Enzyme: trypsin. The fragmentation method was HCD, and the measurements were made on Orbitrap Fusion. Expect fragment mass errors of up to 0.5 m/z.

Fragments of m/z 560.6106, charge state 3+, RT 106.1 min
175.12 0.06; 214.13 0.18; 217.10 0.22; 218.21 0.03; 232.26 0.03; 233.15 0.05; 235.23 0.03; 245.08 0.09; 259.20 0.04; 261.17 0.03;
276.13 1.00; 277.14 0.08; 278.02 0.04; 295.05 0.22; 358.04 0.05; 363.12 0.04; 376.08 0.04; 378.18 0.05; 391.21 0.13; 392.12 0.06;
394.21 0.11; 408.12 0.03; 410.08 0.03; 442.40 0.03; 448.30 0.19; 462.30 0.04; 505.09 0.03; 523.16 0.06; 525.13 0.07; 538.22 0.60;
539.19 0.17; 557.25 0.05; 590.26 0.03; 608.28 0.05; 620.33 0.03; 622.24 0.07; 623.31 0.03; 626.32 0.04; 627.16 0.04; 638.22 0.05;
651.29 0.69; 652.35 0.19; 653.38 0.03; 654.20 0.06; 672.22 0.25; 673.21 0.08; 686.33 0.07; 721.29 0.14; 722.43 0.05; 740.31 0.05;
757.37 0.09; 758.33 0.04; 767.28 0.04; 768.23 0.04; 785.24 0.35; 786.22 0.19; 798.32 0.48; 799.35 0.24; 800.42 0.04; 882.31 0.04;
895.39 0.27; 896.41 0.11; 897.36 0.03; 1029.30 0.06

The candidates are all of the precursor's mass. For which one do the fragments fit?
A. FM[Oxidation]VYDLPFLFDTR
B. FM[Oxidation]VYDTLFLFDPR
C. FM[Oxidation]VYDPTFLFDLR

Option A: FM[Oxidation]VYDLPFLFDTR. b and y ions matched to peaks: 17 for A, 7 for B and 8 for C.

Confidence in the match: 99%
Fragment matches: 175.12 = y1 | 276.13 = y2 | 295.05 = b2 | 376.08 = b3-H2O | 391.21 = y3 | 394.21 = b3 | 448.30 = y7^2+ | 538.22 = y4 | 557.25 = b4 | 651.29 = y5 | 652.35 = y5 M+1 | 654.20 = b5-H2O | 672.22 = b5 | 673.21 = b5 M+1 | 785.24 = b6 | 786.22 = b6 M+1 | 798.32 = y6 | 799.35 = y6 M+1 | 882.31 = b7 | 895.39 = y7 | 896.41 = y7 M+1